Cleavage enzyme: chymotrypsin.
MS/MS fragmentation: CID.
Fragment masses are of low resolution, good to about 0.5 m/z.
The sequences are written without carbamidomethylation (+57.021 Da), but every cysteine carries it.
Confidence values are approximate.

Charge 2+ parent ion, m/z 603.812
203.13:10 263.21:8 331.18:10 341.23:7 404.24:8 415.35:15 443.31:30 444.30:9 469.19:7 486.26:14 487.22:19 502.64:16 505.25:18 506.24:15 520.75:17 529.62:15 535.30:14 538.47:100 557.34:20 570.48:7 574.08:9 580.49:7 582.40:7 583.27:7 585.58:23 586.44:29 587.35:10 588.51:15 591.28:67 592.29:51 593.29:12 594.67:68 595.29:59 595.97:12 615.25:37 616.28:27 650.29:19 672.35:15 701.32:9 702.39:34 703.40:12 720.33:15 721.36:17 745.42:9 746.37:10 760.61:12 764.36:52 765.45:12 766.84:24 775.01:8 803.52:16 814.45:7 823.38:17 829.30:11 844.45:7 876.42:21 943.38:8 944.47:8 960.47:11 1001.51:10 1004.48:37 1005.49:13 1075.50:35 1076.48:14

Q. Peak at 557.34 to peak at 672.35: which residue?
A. Between the peaks lies a gap of 115.01, matching aspartate (D), for which the residue mass is 115.03.

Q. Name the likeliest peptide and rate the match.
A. VFPVNDGFQAL, near certain, 99%

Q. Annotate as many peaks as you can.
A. 203.13 y2; 331.18 y3; 535.30 y5; 650.29 y6; 764.36 y7; 960.47 y9; 443.31 b4; 557.34 b5; 672.35 b6; 876.42 b8; 1004.48 b9; 1075.50 b10; 746.37 y7-18; 415.35 a4; 701.32 a7; 594.67 precursor-18^2; 444.30 b4+i; 765.45 y7+i; 1005.49 b9+i; 1076.48 b10+i

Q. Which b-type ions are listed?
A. b4, b5, b6, b8, b9 and b10.

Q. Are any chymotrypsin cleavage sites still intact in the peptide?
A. 1 (after F8).